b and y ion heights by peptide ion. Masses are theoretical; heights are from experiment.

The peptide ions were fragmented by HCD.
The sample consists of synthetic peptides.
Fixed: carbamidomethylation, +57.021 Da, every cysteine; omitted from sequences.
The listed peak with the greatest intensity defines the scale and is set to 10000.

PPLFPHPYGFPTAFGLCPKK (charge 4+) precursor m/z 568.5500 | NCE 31
147.113; 2252 y1
195.113; 284 b2
266.649; 445 y4^2
275.208; 498 y2
308.197; 561 b3
323.191; 744 y5^2
345.192; 870 b6^2
351.702; 1719 y6^2
372.261; 4805 y3
425.236; 4741 y7^2
455.265; 1544 b4
460.755; 1180 y8^2
475.250; 994 b8^2
503.761; 2744 b9^2
511.279; 277 y9^2
528.274; 2185 y14^3
532.291; 3245 y4
552.318; 1039 b5
559.805; 1812 y10^2
577.295; 9951 b10^2
606.312; 685 y16^3
625.821; 609 b11^2
645.375; 1561 y5
655.334; 641 y17^3
661.850; 438 y12^2
676.345; 3381 b12^2
689.377; 4497 b6
702.397; 10000 y6
711.864; 4216 b13^2
725.380; 1234 y19^3
743.382; 521 y13^2
785.398; 386 b14^2
791.908; 1199 y14^2
813.909; 1122 b15^2
849.465; 5771 y7
908.964; 505 y16^2
920.502; 1779 y8
982.498; 361 y17^2
1021.550; 571 y9
1118.603; 548 y10
1153.583; 1478 b10

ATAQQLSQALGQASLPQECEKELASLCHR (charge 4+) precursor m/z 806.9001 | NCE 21
173.092; 518 b2
175.119; 121 y1
244.129; 91 b3
312.178; 61 y2
372.185; 1030 y6^2
372.188; 1030 b4
428.727; 59 y7^2
472.209; 140 y3
500.246; 1085 b5
557.295; 93 y9^2
585.293; 547 y4
586.275; 1477 y14^3
613.330; 2146 b6
623.970; 257 y15^3
652.980; 261 y16^3
672.325; 326 y5
676.659; 417 y17^3
700.362; 481 b7
701.832; 139 y11^2
719.346; 633 y18^3
738.353; 1686 y19^3
743.362; 567 y6
766.353; 93 y12^2
776.047; 999 y20^3
799.727; 901 y21^3
828.421; 762 b8
830.383; 220 y13^2
842.413; 657 y22^3
856.446; 205 y7
871.423; 3291 y23^3
878.909; 10000 y14^2
899.458; 1898 b9
909.118; 1722 y24^3
935.451; 1278 y15^2
951.804; 1874 y25^3
978.967; 4719 y16^2
985.488; 113 y8
994.490; 681 y26^3
1012.542; 848 b10
1014.485; 2717 y17^2
1018.169; 659 y27^3
1069.564; 338 b11
1078.515; 837 y18^2
1107.026; 2805 y19^2
1163.568; 289 y20^2
1185.074; 83 b22^2
1197.622; 117 b12
1199.086; 108 y21^2
1263.115; 59 y22^2
1268.659; 87 b13
1306.631; 85 y23^2
1355.691; 88 b14
1468.775; 71 b15

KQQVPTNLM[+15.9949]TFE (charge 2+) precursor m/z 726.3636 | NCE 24
148.060; 599 y1
257.161; 241 b2
295.129; 3093 y2
385.219; 648 b3
396.177; 1658 y3
398.719; 76 b7^2
455.261; 493 b8^2
484.288; 10000 b4
528.779; 1009 b9^2
543.212; 964 y4
579.303; 1859 b10^2
581.341; 159 b5
652.837; 1331 b11^2
656.296; 1230 y5
682.388; 436 b6
770.339; 140 y6
796.431; 696 b7
871.387; 100 y7
909.515; 1428 b8
968.439; 5474 y8
1056.551; 2008 b9
1067.508; 345 y9
1157.598; 1432 b10
1195.566; 56 y10
1304.667; 99 b11

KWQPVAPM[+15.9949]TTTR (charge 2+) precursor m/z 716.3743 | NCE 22
175.119; 280 y1
315.182; 571 b2
443.240; 3447 b3
559.287; 309 y10^2
652.327; 2878 y11^2
722.350; 1279 y6
793.387; 594 y7
989.508; 10000 y9
1117.567; 2117 y10

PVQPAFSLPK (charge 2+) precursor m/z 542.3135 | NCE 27
147.113; 248 y1
197.128; 1262 b2
244.166; 545 y2
325.187; 1750 b3
357.250; 218 y3
380.224; 1302 y7^2
591.350; 163 y5
662.387; 185 y6
759.440; 10000 y7

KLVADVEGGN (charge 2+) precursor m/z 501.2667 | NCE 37
133.061; 10000 y1
190.082; 2098 y2
242.186; 445 b2
247.104; 1399 y3
264.163; 31 b5^2
313.697; 57 b6^2
341.255; 1493 b3
376.146; 389 y4
378.219; 138 b7^2
406.729; 81 b8^2
412.292; 888 b4
475.215; 158 y5
527.319; 2168 b5
626.387; 2051 b6
661.279; 32 y7
755.430; 523 b7
812.451; 172 b8
869.473; 369 b9

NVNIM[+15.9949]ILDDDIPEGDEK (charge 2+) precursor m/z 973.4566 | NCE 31
147.113; 263 y1
214.119; 2296 b2
276.155; 498 y2
328.162; 2186 b3
391.182; 210 y3
441.246; 1102 b4
448.204; 1089 y4
577.246; 360 y5
588.281; 1079 b5
674.299; 10000 y6
701.365; 634 b6
787.383; 1201 y7
814.449; 292 b7
902.410; 533 y8
929.476; 58 b8
1017.437; 673 y9
1132.464; 1672 y10
1159.530; 231 b10
1245.548; 2184 y11
1272.614; 166 b11
1358.632; 1023 y12
1505.668; 578 y13
1618.752; 91 y14

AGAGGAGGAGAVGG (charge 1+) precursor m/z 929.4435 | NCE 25
200.103; 19 b3
232.129; 69 y3
257.124; 180 b4
314.146; 489 b5
360.188; 82 y5
385.183; 566 b6
431.225; 159 y6
442.204; 580 b7
488.246; 869 y7
499.226; 1052 b8
545.268; 1860 y8
570.263; 2568 b9
616.305; 410 y9
627.284; 1389 b10
673.326; 427 y10
698.322; 5479 b11
730.348; 913 y11
797.390; 10000 b12
801.385; 475 y12
854.411; 1571 b13
858.406; 100 y13